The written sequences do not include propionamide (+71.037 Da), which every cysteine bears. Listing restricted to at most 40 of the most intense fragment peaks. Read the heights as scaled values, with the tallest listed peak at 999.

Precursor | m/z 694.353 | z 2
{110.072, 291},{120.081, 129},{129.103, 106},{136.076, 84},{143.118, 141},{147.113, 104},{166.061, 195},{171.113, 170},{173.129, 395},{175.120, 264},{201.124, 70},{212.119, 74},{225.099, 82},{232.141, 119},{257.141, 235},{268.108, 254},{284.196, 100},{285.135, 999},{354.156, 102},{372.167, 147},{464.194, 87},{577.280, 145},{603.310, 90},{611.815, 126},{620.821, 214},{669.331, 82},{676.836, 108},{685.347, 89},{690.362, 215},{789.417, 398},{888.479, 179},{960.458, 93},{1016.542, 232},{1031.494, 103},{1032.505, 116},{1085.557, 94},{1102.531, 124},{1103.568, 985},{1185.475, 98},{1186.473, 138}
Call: FHSQVSVLEEGR, 0.99
Mods: none
Backbone bonds with an ion: 8 of 11
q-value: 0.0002
Measured neutral mass: 1386.691 Da
Peak assignments: 175.120 y1 | 232.141 y2 | 603.310 y5 | 789.417 y7 | 888.479 y8 | 1016.542 y9 | 1103.568 y10 | 620.821 y11²⁺ | 285.135 b2 | 372.167 b3 | 1085.557 y10-H2O | 611.815 y11-H2O²⁺ | 354.156 b3-H2O | 257.141 a2 | 685.347 prec-H2O²⁺ | 225.099 int(HS) | 110.072 immonium H | 120.081 immonium F

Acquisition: The peptides result from digestion with trypsin. What were the spectra measured on? Q Exactive.